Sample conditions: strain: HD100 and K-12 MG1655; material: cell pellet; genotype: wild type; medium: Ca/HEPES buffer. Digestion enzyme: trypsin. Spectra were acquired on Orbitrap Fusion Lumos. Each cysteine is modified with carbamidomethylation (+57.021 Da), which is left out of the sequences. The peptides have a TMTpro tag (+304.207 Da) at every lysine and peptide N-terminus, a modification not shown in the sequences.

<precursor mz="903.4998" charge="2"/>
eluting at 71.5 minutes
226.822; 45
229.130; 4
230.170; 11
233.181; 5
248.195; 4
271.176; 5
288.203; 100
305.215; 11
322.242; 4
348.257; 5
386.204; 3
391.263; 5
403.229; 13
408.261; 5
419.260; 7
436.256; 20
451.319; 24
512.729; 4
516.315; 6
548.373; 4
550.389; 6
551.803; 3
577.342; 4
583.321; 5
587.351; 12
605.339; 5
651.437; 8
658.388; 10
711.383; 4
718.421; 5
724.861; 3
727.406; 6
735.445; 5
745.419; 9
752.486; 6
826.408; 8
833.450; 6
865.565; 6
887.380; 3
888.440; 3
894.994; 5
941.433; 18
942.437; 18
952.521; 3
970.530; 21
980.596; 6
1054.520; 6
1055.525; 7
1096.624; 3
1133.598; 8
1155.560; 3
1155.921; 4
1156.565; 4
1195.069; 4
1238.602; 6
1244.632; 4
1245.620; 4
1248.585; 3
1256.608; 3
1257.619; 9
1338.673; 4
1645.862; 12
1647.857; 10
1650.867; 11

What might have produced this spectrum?
MFQDDITTVK [very strong]

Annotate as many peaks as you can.
451.32 = y1, 436.26 = b1, 942.44 = b5 isotope, 941.43 = b5, 305.22 = tag ion, 826.41 = b4, 651.44 = y3, 1055.53 = b6 isotope, 752.49 = y4, 980.60 = y6, 550.39 = y2, 1238.60 = b8-H2O, 865.57 = y5, 1054.52 = b6, 408.26 = a1, 583.32 = b2, 894.99 = prec-NH3 2+, 711.38 = b3, 1338.67 = b9-NH3, 1156.57 = b7 isotope, 1155.56 = b7, 1256.61 = b8

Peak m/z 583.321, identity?
You are looking at b2 at m/z 583.321, which corresponds to the first 2 residues (MF), charge 1+.

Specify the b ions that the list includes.
b1, b2, b3, b4, b5, b6, b7 and b8.

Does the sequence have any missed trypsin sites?
No, none.

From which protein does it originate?
Tryptophan 2,3-dioxygenase (kynA, Q6MM37), residues 198 to 207.